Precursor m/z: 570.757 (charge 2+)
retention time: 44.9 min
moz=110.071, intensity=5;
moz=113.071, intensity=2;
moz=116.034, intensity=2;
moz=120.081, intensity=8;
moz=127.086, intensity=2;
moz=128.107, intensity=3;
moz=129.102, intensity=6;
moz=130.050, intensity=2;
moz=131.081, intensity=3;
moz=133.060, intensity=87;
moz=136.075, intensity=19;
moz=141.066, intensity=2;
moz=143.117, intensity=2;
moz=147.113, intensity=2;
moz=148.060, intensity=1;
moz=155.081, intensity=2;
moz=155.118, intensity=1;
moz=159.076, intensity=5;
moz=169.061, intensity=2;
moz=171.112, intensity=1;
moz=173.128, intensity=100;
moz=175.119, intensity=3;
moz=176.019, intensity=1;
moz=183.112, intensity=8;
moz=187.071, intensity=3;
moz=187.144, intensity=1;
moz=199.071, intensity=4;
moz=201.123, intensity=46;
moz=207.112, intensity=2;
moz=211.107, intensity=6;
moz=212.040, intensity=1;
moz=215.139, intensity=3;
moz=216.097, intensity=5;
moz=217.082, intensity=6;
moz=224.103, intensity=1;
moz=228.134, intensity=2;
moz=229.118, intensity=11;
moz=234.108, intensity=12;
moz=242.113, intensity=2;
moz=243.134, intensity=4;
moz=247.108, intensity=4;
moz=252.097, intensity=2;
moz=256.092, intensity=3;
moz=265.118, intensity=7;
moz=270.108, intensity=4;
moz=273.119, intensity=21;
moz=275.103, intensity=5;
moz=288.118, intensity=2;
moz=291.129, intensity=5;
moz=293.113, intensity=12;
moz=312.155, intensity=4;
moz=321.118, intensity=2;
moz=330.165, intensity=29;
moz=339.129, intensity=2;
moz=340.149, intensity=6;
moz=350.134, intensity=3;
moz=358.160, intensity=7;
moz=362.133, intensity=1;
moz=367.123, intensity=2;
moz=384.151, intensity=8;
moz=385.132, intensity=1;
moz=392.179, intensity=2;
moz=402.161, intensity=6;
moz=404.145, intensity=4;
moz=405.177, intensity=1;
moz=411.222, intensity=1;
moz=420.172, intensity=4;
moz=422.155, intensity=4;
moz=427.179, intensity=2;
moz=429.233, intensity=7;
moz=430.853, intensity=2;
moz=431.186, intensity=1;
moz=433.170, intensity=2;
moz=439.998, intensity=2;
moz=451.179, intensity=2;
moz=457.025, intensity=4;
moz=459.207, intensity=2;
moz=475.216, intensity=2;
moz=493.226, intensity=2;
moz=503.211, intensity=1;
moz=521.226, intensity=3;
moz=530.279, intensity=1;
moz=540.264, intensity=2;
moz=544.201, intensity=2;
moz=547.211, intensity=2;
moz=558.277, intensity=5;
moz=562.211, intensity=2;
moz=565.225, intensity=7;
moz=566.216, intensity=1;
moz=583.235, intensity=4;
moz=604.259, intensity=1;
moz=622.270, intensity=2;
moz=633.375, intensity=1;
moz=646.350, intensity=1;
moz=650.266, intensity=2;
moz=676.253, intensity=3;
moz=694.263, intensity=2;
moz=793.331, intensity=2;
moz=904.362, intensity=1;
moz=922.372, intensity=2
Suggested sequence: SIEVEYEGTN, probability 99%
Theoretical neutral mass: 1139.4982 Da; Explained intensity: 80%; Cleavages seen: 8 of 9; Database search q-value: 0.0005; Precursor neutral mass: 1139.499 Da; Termini: one end was not made by the enzyme
Assignments: y1-NH3 116.034, int GT-CO 131.081, y1 133.060, imm. Y 136.075, int GT-H2O 141.066, int GT 159.076, int EG-H2O 169.061, a2 173.128, b2-H2O 183.112, int EG 187.071, b2 201.123, int EV-H2O 211.107, int IE-CO 215.139, y2-H2O 216.097, y2-NH3 217.082, int EV 229.118, y2 234.108, int IE 243.134, int EY-CO 265.118, int EGT-H2O 270.108, y3-H2O 273.119, int EY-H2O 275.103, int EGT 288.118, y3 291.129, int EY 293.113, b3-H2O 312.155, b3 330.165, int EVE-H2O 340.149, int YEG 350.134, int EVE 358.160, int VEY 392.179, y4-H2O 402.161, int EYE-H2O 404.145, b4-H2O 411.222, y4 420.172, int EYE 422.155, b4 429.233, int YEGT 451.179, int EVEY 521.226, a5 530.279, b5-H2O 540.264, b5 558.277, y5-H2O 565.225, y5 583.235, y6-H2O 694.263, y7-H2O 793.331, y8-H2O 922.372

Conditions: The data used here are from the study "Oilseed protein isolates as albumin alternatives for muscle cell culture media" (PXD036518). Conditions of this sample: organism: Brassica napus; material: rapeseed protein isolate; extract: alkaline extraction, acid precipitation, soluble at pH 7.2, ultrafiltration 3 kDa. Protein cleavage by trypsin. Peptides were fragmented with HCD and the spectra were recorded on Orbitrap Exploris 480.